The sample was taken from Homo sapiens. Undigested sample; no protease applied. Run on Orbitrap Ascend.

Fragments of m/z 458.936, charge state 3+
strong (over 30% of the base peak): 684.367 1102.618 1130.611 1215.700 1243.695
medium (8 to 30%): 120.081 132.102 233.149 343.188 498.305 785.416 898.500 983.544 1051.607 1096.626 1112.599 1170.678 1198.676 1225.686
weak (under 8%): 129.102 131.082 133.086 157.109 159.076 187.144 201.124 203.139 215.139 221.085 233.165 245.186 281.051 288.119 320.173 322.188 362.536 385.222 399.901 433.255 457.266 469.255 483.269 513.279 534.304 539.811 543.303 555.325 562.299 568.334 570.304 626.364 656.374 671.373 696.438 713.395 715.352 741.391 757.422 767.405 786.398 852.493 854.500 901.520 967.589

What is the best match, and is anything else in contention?
* RWPKKSAEFLL 0.99

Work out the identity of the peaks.
  120.08 imm F
  131.08 internal SA-CO
  132.10 y1
  159.08 internal SA
  245.19 y2
  288.12 internal SAE
  343.19 b2
  483.27 b8-H2O++
  568.33 b4
  854.50 b7
  983.54 b8
  1102.62 a9
  1112.60 b9-H2O
  1130.61 b9
  1215.70 a10
  1225.69 b10-H2O
  1243.70 b10

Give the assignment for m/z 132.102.
m/z 132.102 is assigned as y1, that is, the last residue (L), charge 1+.